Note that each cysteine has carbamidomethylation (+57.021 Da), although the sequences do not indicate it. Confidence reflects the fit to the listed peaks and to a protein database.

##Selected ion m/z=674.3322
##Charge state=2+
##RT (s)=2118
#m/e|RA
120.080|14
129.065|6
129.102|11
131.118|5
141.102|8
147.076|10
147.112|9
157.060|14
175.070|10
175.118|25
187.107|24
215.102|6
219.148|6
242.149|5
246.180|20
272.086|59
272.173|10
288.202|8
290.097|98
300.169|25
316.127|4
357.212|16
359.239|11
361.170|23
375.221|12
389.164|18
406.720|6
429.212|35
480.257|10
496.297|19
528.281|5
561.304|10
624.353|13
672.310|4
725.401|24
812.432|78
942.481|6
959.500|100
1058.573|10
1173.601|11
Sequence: SSDVFSTQHALR
How sure: firm
Could also be: nothing close
Elemental formula: C57H90N18O20; Calculated monoisotopic mass: 1346.6579 Da; Share of listed intensity explained: 76%; Bond coverage: 10 of 11; Protein match: Chromosome-associated kinesin KIF4 (Kif4, P33174); Residues: 508-519; Taxon: Mus musculus; Measured neutral mass: 1346.650 Da; Residues the ladder does not order: none
Assignments: 175.118 = y1, 288.202 = y2, 359.239 = y3, 496.297 = y4, 624.353 = y5, 725.401 = y6, 812.432 = y7, 406.720 = y7++, 959.500 = y8, 480.257 = y8++, 1058.573 = y9, 1173.601 = y10, 175.070 = b2, 290.097 = b3, 389.164 = b4, 942.481 = y8-NH3, 157.060 = b2-H2O, 272.086 = b3-H2O, 147.076 = a2, 361.170 = a4, 187.107 = int. DV-CO, 215.102 = int. DV, 120.080 = imm F

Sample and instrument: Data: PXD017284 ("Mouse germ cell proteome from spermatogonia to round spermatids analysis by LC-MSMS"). Organism of origin: Mus musculus. Lysis in urea/thiourea/SDS buffer, DTT reduction, IAM alkylation, trypsin digestion; high-pH reversed-phase fractionation into five fractions; Ultimate 3000 nanoLC with Q Exactive HF data-dependent MS/MS. Recorded for this sample: material: male germ cells; fraction: fraction 2. The digestion used trypsin. Note that the data were acquired on Q Exactive HF with HCD fragmentation.